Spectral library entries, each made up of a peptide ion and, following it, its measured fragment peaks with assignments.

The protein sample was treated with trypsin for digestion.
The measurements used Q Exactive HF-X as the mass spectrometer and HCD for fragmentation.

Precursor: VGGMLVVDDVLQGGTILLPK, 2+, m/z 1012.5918
<pre>
> 112.8367  10
> 118.3748  11
> 125.5035  9
> 130.3559  9
> 147.1148  9 (y1)
> 192.4600  10
> 214.1213  10 (b3)
> 244.1690  64 (y2)
> 246.0931  11 (int. GGM)
> 246.2464  22
> 246.6515  10
> 269.1641  14
> 275.7014  10
> 300.9294  100
> 345.1617  15 (b4)
> 357.2536  28 (y3)
> 359.1815  17
> 382.2496  13
> 417.0277  27
> 430.2481  28
> 458.2508  58 (b5)
> 470.3405  17 (y4)
> 512.2963  13
> 529.3219  13 (a6)
> 557.3204  45 (b6)
> 558.3164  17
> 656.3812  10 (b7)
> 798.5135  17 (y8)
> 926.5748  17 (y9)
> 1018.0407  15
> 1018.5248  15
> 1039.6465  16 (y10)
> 1040.6674  20
> 1253.7511  12 (y12)
> 1368.7804  27 (y13)
> 1407.7057  16
> 1467.8469  38 (y14)
> 1494.7469  15
</pre>
Estimated confidence: 99%

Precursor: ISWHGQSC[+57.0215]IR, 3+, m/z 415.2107
<pre>
> 102.0567  11
> 110.0730  49 (imm H)
> 120.0826  37
> 129.0677  5
> 129.1042  39
> 130.0882  14
> 132.0828  5
> 136.0775  8
> 141.1038  4
> 143.1197  13
> 147.1148  25
> 155.1199  9
> 158.0945  5 (y1-NH3)
> 159.0940  4 (imm W)
> 166.0634  4
> 171.1151  8
> 173.1310  30 (a2)
> 175.0892  7
> 175.1214  29 (y1)
> 183.1152  13 (b2-H2O)
> 185.1673  6
> 186.1263  5
> 187.1100  7
> 195.0915  7
> 197.1313  18
> 200.1421  40
> 201.1259  22 (b2)
> 204.1372  7
> 215.1419  50
> 217.1398  6
> 225.1257  5
> 226.1218  6
> 228.1373  6
> 229.0975  5
> 232.6555  8
> 233.1688  7
> 238.1217  13
> 243.1371  9
> 246.1280  14
> 246.1834  6
> 248.1637  8
> 251.1536  19
> 260.2013  6
> 262.1539  7
> 264.1129  10
> 272.1753  100
> 274.1233  5
> 275.1747  6
> 285.1599  7
> 288.2069  31 (y2)
> 294.1647  55
> 300.1228  4
> 300.9358  7
> 315.1713  9
> 324.1483  8
> 338.1865  29
> 361.2492  5
> 372.1925  5
> 379.2134  21
> 380.2058  6
> 384.2299  4
> 393.1699  6 (int. SWH-H2O)
> 401.2926  10
> 404.1925  6
> 405.6822  9
> 406.7228  9
> 411.1827  14 (int. SWH)
> 420.7019  4 (y7-NH3^2)
> 423.2083  5
> 429.2119  98 (y7^2)
> 467.2341  4
> 475.7676  5
> 489.2718  4
> 490.2695  14
> 492.3018  6
> 500.3610  7
> 507.7627  5
> 513.7399  13 (y8-NH3^2)
> 522.2545  21 (y8^2)
> 535.2733  11 (y4)
> 539.2938  19
> 557.3011  21
> 559.3145  7
> 560.2852  11
> 565.7695  41 (y9^2)
> 571.3123  4
> 571.4039  5
> 586.3240  6
> 587.3232  42
> 591.3168  7
> 623.3129  7
> 626.3086  5
> 629.4075  29
> 663.3366  9 (y5)
> 703.3489  6
> 706.3212  6
> 716.4426  37
> 720.3547  74 (y6)
> 857.4155  22 (y7)
> 1043.5001  8 (y8)
</pre>
Estimated confidence: 99%

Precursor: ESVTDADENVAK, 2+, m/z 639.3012
<pre>
> 101.0724  5
> 102.0567  12 (a1)
> 106.9359  4
> 110.0729  8
> 120.0823  5
> 126.0569  8
> 129.1041  37 (y1-H2O)
> 130.0881  24 (y1-NH3)
> 136.0775  31
> 147.1148  47 (y1)
> 159.1150  12 (int. SV-CO)
> 171.0786  13
> 173.1310  8
> 181.0627  6
> 181.0995  5
> 187.1104  10 (int. SV)
> 189.0894  18 (a2)
> 197.1306  5
> 199.0740  48 (b2-H2O)
> 201.1259  13 (y2-NH3)
> 216.8374  4
> 217.0847  44 (b2)
> 218.1528  20 (y2)
> 230.1533  8
> 231.1006  15
> 241.0845  9
> 248.1637  35
> 252.1365  15
> 259.0954  24
> 270.1484  14
> 275.2112  4
> 280.1330  13
> 288.1226  7 (int. TDA)
> 288.1591  5 (a3)
> 292.1335  10
> 298.1434  45 (b3-H2O)
> 300.9469  7
> 316.1539  10 (b3)
> 317.2208  8 (y3)
> 318.1229  4
> 361.2487  13
> 381.1818  19
> 398.1470  7
> 399.1933  23 (b4-H2O)
> 404.1505  5
> 419.2365  5
> 431.2661  12 (y4)
> 460.3187  9
> 469.1854  6
> 481.7291  6 (y9^2)
> 492.2662  7
> 496.2086  11
> 509.2782  6
> 509.7791  21
> 514.2206  6 (b5-H2O)
> 529.2313  5
> 560.3100  16 (y5)
> 565.2952  5
> 565.7849  4
> 574.2988  6
> 589.3558  8
> 590.3713  8
> 620.8149  8
> 621.3040  17
> 629.8192  77
> 644.2620  5
> 654.3257  4
> 670.2756  6
> 675.3393  29 (y6)
> 726.4257  17
> 727.4277  26
> 745.3091  6
> 746.3784  55 (y7)
> 761.4679  5
> 798.3173  5
> 799.3136  11
> 816.3324  7
> 817.3267  9
> 837.4647  5
> 838.4530  4
> 855.4874  9
> 861.4055  67 (y8)
> 890.5021  4
> 897.3812  7
> 898.3874  12
> 915.3950  5
> 916.4033  11
> 944.4355  6 (y9-H2O)
> 961.5638  6
> 962.4545  100 (y9)
> 1011.4738  8
> 1018.5558  13
> 1029.4811  11
> 1061.5222  13 (y10)
> 1062.5405  6
> 1090.5898  4
> 1094.5056  5
> 1112.5188  5
> 1130.5308  4
> 1177.6238  4
</pre>
Estimated confidence: 90%

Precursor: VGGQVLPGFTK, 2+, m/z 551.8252
<pre>
> 101.0727  14 (imm Q)
> 104.0546  4
> 110.0732  10
> 115.0883  13
> 120.0828  4 (imm F)
> 129.1040  21 (a2)
> 130.0881  6 (y1-NH3)
> 143.0835  19
> 143.1195  10
> 147.1148  15 (y1)
> 155.0836  3
> 157.0993  29 (b2)
> 157.1358  5
> 169.0633  6
> 169.1355  9
> 171.1149  3
> 175.1210  9
> 183.1154  3
> 183.1515  6
> 186.0900  19
> 187.1467  77
> 197.1309  13
> 200.1421  4
> 203.0692  5
> 211.1473  5
> 214.1207  6 (b3)
> 215.1420  25
> 217.1415  6
> 231.0643  18
> 231.1481  16
> 242.1529  5
> 243.1121  19 (int. GGQ)
> 243.1376  4
> 246.1839  6
> 248.1639  9 (y2)
> 251.1533  4
> 274.1065  5
> 285.1599  9 (int. GQV)
> 287.6624  5
> 288.1640  6
> 297.1585  6
> 299.1754  4
> 300.9264  5
> 302.1023  32
> 302.1534  4 (int. PGF)
> 314.1868  7 (a4)
> 325.1554  7 (b4-NH3)
> 326.1770  6
> 331.2376  4
> 342.1814  28 (b4)
> 344.1856  6
> 344.7064  7
> 385.1921  4
> 395.2363  4 (y3)
> 396.2294  6
> 403.2038  5 (int. PGFT)
> 410.2455  5
> 413.2553  5 (a5)
> 415.1885  5
> 416.2935  5
> 424.2236  4 (b5-NH3)
> 436.2641  6 (y8-H2O^2)
> 436.7674  10
> 437.2588  10
> 438.2545  7
> 441.2524  5 (b5)
> 452.2581  6 (y4)
> 455.2661  8
> 460.2829  5
> 466.7687  4
> 471.7911  4
> 503.3237  10
> 509.3135  4
> 531.2994  8 (y5-H2O)
> 542.8170  3 (prec-H2O^2)
> 549.3103  100 (y5)
> 574.3195  19
> 575.3207  23
> 589.3306  5
> 616.4185  6
> 644.3831  4 (y6-H2O)
> 660.3632  15
> 662.3961  42 (y6)
> 687.4066  13
> 688.4053  31
> 717.4689  8
> 718.4577  4
> 759.4380  12
> 761.4677  30 (y7)
> 801.5004  7
> 804.4915  11
> 843.5047  6
> 861.5153  46
> 870.4667  4
> 872.5103  6
> 888.4789  27
> 946.5504  8 (y9)
> 960.5866  11
> 986.5391  5 (y10-NH3)
> 1003.5707  22 (y10)
</pre>
Estimated confidence: 99%

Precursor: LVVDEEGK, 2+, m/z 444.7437
<pre>
> 120.0829  2
> 129.1042  7 (y1-H2O)
> 130.0877  2 (y1-NH3)
> 147.1147  3 (y1)
> 171.1515  2 (int. VV-CO)
> 185.1674  100 (a2)
> 186.1264  3 (y2-H2O)
> 187.1103  2 (y2-NH3)
> 199.1471  1 (int. VV)
> 199.1830  2
> 204.1372  21 (y2)
> 213.1628  30 (b2)
> 215.1057  4 (int. VD)
> 245.0793  4 (int. DE)
> 259.0950  3 (int. EE)
> 300.9379  3
> 315.1706  8 (y3-H2O)
> 333.1813  10 (y3)
> 338.6650  1 (y6^2)
> 344.1501  5 (int. VDE)
> 374.1242  4 (int. DEE)
> 426.2060  1
> 431.1461  2 (int. DEEG)
> 462.2255  17 (y4)
> 473.1942  4 (int. VDEE)
> 530.2187  2
> 559.2426  1 (y5-H2O)
> 577.2541  23 (y5)
> 658.3099  3 (y6-H2O)
> 661.3154  3
> 676.3239  86 (y6)
> 775.3943  14 (y7)
</pre>
Estimated confidence: 99%